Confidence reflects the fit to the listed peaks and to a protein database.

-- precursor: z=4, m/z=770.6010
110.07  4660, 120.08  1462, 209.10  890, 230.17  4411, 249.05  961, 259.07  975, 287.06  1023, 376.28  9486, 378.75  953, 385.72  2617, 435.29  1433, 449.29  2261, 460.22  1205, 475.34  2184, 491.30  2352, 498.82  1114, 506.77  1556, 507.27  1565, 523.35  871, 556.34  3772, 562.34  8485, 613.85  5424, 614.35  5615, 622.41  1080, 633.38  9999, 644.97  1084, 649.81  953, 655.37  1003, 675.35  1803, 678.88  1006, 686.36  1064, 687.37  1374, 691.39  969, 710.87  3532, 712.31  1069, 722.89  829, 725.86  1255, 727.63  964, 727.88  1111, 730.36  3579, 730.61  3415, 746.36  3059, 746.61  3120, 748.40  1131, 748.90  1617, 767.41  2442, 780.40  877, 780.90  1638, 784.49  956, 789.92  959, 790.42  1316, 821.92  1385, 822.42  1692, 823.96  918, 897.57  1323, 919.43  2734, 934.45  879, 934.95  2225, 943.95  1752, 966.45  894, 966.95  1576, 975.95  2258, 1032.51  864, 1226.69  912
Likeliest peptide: [TMT6plex]-DRVAILVDDM[Oxidation]ADT[Phospho]C[Methylthio]GTIC[Methylthio]HAADK[TMT6plex]
Conf.: fairly confident
Could also be: [TMT6plex]-DRVAILVDDM[Oxidation]ADTC[Methylthio]GT[Phospho]IC[Methylthio]HAADK[TMT6plex] - doubtful
The site of the modification is ambiguous.
Modified residues: a TMT 6/10/11-plex tag on the N-terminus, oxidation on M10, phosphorylation on T13, methylthio (MMTS) blocking on C14, methylthio (MMTS) blocking on C18 and a TMT 6/10/11-plex tag on K23
Monoisotopic mass: 3078.3760 Da
Precursor mass error: -0.3 ppm
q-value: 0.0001
Ions assigned for the first candidate:
Imm-H	110.07
internal HA	209.10
whole tag	230.17
internal C[Methylthio]H-CO	259.07
internal C[Methylthio]H	287.06
y1	376.28
y5 2+	385.72
b6 2+	449.29
y6 2+	460.22
y2	491.30
b7 2+	498.82
b8 2+	556.34
y3	562.34
b9 2+	613.85
b9 2+ M+1	614.35
y4	633.38
b10 2+	687.37
b11 2+	722.89
b12 2+	780.40
b12 2+ M+1	780.90
b5	784.49
b13-H3PO4 2+	821.92
b13-H3PO4 2+ M+1	822.42
b6	897.57
y6	919.43
y7	1032.51
b9	1226.69

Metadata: Sample from Mus musculus. Protein cleavage by trypsin. Data acquired on Orbitrap Fusion Lumos.